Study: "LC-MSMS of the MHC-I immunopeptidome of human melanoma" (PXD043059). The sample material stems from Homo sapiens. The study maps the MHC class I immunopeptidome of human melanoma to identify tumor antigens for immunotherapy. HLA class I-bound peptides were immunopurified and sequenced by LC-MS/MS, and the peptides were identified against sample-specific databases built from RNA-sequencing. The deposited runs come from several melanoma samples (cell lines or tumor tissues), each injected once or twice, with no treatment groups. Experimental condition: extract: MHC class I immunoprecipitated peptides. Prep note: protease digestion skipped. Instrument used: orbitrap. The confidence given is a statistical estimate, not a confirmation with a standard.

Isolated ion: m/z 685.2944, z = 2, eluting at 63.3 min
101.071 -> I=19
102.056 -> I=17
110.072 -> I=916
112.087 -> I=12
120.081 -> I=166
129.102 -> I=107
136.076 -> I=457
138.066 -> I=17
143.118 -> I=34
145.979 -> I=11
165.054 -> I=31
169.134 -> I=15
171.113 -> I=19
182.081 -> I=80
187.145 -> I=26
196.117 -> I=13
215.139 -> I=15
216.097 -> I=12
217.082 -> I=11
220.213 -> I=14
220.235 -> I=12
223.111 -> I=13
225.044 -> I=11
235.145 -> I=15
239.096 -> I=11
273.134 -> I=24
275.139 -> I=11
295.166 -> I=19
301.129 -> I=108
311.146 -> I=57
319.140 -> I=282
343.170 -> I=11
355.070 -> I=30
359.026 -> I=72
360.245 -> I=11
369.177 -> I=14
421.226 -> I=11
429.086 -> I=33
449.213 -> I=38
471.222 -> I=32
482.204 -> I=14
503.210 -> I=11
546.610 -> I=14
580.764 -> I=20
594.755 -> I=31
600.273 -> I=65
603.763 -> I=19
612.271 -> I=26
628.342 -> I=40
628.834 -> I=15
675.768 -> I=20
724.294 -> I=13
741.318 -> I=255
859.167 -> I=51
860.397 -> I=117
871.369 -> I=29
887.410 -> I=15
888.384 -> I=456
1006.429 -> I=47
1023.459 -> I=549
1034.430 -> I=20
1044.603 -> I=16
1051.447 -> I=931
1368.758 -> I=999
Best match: RYEYEFYHY (confidence 99%)
Modifications: none
Theoretical neutral mass: 1368.5775 Da
Matched intensity: 66%
Neutral mass: 1368.574 Da
Peak assignments:
* 102.056 = imm. E
* 110.072 = imm. H
* 112.087 = imm. R-NH3
* 120.081 = imm. F
* 136.076 = imm. Y
* 182.081 = y_1
* 301.129 = y_2-H2O
* 319.140 = y_2
* 449.213 = b_3
* 482.204 = y_3
* 594.755 = b_8^2+
* 612.271 = b_4
* 724.294 = b_5-NH3
* 741.318 = b_5
* 888.384 = b_6
* 1023.459 = a_7
* 1034.430 = b_7-NH3
* 1051.447 = b_7